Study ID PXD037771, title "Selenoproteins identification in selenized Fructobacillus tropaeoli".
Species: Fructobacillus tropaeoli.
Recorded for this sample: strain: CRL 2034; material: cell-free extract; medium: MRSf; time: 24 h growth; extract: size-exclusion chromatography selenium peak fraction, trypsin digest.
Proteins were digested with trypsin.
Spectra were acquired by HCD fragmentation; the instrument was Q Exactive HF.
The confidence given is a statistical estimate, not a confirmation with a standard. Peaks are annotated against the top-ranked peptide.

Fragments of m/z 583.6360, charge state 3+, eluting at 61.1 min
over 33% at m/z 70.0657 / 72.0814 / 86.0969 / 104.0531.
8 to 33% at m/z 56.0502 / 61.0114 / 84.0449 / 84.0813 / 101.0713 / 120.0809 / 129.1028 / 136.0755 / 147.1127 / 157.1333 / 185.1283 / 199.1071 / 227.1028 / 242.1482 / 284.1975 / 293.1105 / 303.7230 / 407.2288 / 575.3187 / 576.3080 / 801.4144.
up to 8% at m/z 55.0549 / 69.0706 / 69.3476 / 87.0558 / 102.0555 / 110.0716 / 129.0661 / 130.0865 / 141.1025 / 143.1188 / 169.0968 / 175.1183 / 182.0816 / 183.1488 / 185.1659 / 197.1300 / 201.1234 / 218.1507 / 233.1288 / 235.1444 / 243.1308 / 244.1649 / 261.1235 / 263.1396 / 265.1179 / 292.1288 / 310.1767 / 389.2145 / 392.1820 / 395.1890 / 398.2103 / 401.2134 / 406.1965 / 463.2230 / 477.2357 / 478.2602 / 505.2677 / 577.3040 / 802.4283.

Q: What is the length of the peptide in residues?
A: 15 residues long.

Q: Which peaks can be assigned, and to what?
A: {"imm P": 70.0657, "imm V": 72.0814, "imm E-H2O": 84.0449, "imm K-NH3": 84.0813, "imm L/I": 86.0969, "imm Q": 101.0713, "imm E": 102.0555, "imm M": 104.0531, "y1-H2O": 129.1028, "y1-NH3": 130.0865, "imm Y": 136.0755, "internal-PA-CO": 141.1025, "y1": 147.1127, "a2": 157.1333, "internal-PA": 169.0968, "b2": 185.1283, "internal-PE-CO": 199.1071, "internal-PE": 227.1028, "internal-PY-CO": 233.1288, "internal-VY-CO": 235.1444, "internal-LQ": 242.1482, "internal-PY": 261.1235, "internal-VY": 263.1396, "internal-YE-CO": 265.1179, "b3": 284.1975, "internal-YE": 293.1105, "y2": 310.1767, "internal-VYE": 392.1820, "y7++": 401.2134, "internal-YEL": 406.1965, "y3": 407.2288, "internal-VYEL": 505.2677, "y5": 575.3187, "b5": 576.3080, "y7": 801.4144}

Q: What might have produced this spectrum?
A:
1. IAVYELQMPEPAPYK	firm

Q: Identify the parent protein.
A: Transcription antitermination protein NusB (nusB, A0A3F3H2E3), residues 88 to 102.

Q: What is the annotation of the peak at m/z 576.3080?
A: m/z 576.3080 is labelled b5, which refers to the first 5 residues (IAVYE), charge 1+.

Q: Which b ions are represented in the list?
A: b2, b3 and b5.